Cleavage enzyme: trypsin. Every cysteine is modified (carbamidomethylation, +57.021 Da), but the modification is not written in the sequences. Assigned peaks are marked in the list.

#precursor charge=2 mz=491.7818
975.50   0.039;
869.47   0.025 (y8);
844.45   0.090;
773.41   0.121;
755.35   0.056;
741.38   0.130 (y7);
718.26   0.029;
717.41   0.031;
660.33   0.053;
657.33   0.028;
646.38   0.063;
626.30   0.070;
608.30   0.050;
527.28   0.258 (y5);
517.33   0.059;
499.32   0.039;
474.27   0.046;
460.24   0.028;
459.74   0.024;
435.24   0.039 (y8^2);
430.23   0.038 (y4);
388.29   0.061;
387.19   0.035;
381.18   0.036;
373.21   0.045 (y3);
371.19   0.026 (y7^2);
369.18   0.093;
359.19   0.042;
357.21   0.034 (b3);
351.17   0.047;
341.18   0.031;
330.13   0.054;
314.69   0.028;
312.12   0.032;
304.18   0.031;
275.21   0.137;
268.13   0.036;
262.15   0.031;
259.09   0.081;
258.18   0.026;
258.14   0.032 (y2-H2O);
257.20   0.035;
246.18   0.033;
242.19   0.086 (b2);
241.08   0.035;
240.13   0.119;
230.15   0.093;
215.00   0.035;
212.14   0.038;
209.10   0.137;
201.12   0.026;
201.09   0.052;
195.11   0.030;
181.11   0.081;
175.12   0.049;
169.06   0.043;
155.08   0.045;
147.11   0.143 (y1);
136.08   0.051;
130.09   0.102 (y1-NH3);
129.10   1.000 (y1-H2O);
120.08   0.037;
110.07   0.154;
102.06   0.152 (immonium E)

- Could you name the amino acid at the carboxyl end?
  Lysine, written K.

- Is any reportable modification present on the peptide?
  No reportable modification.

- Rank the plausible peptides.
  LKDVPGPEK (confidence 99%)

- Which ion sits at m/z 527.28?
  For m/z 527.28, the assignment is y5: the last 5 residues (PGPEK), charge 1+.

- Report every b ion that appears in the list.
  b2 and b3.

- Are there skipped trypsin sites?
  It contains 1, located after K2.

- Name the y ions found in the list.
  y1, y3, y4, y5, y7 and y8.